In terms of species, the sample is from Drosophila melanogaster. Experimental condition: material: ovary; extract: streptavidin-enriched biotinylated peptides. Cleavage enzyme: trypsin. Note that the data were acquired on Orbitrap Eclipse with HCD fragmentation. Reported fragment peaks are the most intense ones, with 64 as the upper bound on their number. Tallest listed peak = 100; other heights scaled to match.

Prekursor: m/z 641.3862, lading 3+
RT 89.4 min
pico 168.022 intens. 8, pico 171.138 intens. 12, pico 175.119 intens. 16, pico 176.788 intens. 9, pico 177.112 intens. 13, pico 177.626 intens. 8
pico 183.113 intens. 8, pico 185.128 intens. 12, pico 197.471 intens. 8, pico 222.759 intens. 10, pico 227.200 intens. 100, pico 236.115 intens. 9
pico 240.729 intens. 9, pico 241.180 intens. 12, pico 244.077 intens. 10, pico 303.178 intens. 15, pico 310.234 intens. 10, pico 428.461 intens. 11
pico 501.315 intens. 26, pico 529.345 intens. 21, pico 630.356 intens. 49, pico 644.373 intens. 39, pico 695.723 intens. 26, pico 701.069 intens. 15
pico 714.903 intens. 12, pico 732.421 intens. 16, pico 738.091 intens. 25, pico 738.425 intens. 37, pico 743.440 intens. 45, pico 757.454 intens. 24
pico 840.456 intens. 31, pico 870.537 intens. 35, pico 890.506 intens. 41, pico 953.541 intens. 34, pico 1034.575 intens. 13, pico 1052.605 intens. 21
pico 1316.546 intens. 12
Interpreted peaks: y1 +R (175.12), y3 +GA (303.18), y5 +LI (529.35), y6 +D (644.37), y7 +L (757.45), y8 +L (870.54), b7 (840.46), b8 +L (953.54), b9 +V (1052.61)
Possible identities:
1) NIDRIEVLVLLDLIGAR: 99%
Modifications: none
Calculated mass: 1921.1360 Da
Mass error: +0.4 ppm
Explained intensity: 29%
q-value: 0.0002
Source protein: Glutaminyl-peptide cyclotransferase (QC, Q9VRQ9)
Neutral mass: 1921.137 Da
Order not fixed by the main ion series: N1-V7, G15-A16